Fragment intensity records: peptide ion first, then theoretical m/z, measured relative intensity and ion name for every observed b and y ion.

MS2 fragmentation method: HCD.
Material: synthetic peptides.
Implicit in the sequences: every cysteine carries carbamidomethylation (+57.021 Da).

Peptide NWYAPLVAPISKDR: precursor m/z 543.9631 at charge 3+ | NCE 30
175.119		12 (y1)
290.146		1 (y2)
301.130		27 (b2)
358.208		31 (y6^2+)
393.727		12 (y7^2+)
418.241		2 (y3)
443.261		5 (y8^2+)
464.193		17 (b3)
499.803		6 (y9^2+)
505.273		12 (y4)
535.230		6 (b4)
548.330		100 (y10^2+)
583.848		39 (y11^2+)
618.357		7 (y5)
632.283		4 (b5)
665.380		32 (y12^2+)
715.410		78 (y6)
745.367		5 (b6)
758.420		1 (y13^2+)
786.447		41 (y7)
885.515		25 (y8)
998.599		6 (y9)
1095.652		8 (y10)

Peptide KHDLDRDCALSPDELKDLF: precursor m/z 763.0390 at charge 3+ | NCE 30
166.086		23 (y1)
266.161		25 (b2)
279.170		15 (y2)
381.188		6 (b3)
440.717		6 (b7^2+)
488.753		19 (y8^2+)
520.733		6 (b8^2+)
522.292		29 (y4)
532.269		6 (y9^2+)
556.251		25 (b9^2+)
609.299		6 (b5)
612.793		46 (b10^2+)
635.376		10 (y5)
656.309		65 (b11^2+)
704.836		4 (b12^2+)
762.349		100 (b13^2+)
764.419		6 (y6)
826.870		60 (b14^2+)
839.909		4 (y14^2+)
879.446		4 (y7)
880.427		6 (b7)
883.412		48 (b15^2+)
947.460		8 (b16^2+)
953.964		6 (y16^2+)
976.499		21 (y8)
1004.973		10 (b17^2+)
1011.478		25 (y17^2+)
1063.531		12 (y9)
1080.007		17 (y18^2+)
1111.495		4 (b9)
1224.579		10 (b10)
1311.611		4 (b11)

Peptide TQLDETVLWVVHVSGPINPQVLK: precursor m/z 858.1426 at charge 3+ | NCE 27
147.113		6 (y1)
230.114		100 (b2)
260.197		7 (y2)
343.198		14 (b3)
458.225		6 (b4)
584.377		9 (y5)
644.872		9 (y12^2+)
688.315		4 (b6)
694.406		7 (y13^2+)
698.420		6 (y6)
743.941		11 (y14^2+)
787.383		4 (b7)
836.980		17 (y15^2+)
893.522		23 (y16^2+)
908.556		6 (y8)
943.057		11 (y17^2+)
965.578		10 (y9)
993.580		20 (y18^2+)
1052.610		29 (y10)
1058.102		17 (y19^2+)
1086.547		6 (b9)
1107.581		6 (b20^2+)
1115.615		53 (y20^2+)
1151.678		11 (y11)
1172.157		84 (y21^2+)
1288.737		11 (y12)
1486.874		6 (y14)
1672.953		4 (y15)

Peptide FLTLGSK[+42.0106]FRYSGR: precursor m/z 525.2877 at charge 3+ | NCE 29
261.160		8 (b2)
362.207		2 (b3)
521.775		4 (y8^2+)
550.286		31 (y9^2+)
606.828		20 (y10^2+)
657.352		100 (y11^2+)
671.861		2 (b11^2+)
713.894		9 (y12^2+)

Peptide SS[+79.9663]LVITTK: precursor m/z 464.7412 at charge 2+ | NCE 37
147.113		45 (y1)
248.160		68 (y2)
255.038		6 (b2)
281.184		3 (y5^2+)
349.208		100 (y3)
368.122		1 (b3)
462.292		90 (y4)
561.361		78 (y5)
674.445		8 (y6)

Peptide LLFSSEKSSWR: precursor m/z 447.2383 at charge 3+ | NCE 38
175.119		26 (y1)
227.175		13 (b2)
332.182		11 (y5^2+)
361.198		9 (y2)
396.704		4 (y6^2+)
440.220		22 (y7^2+)
448.230		23 (y3)
483.736		40 (y8^2+)
535.262		100 (y4)
557.270		18 (y9^2+)
613.812		2 (y10^2+)
663.357		60 (y5)
792.400		24 (y6)
879.432		39 (y7)
966.464		42 (y8)
1113.532		5 (y9)

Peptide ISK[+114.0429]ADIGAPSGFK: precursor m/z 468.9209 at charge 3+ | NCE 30
147.113		6 (y1)
201.123		10 (b2)
268.147		54 (y5^2+)
294.181		6 (y2)
315.166		4 (b5^2+)
351.203		10 (y3)
400.219		2 (b7^2+)
438.235		20 (y4)
443.261		4 (b3)
514.298		4 (b4)
535.287		100 (y5)
602.820		3 (y11^2+)
606.325		14 (y6)
629.325		26 (b5)
646.336		4 (y12^2+)
663.346		68 (y7)
742.409		4 (b6)
776.430		6 (y8)
799.431		13 (b7)
870.468		2 (b8)
891.457		6 (y9)
962.494		8 (y10)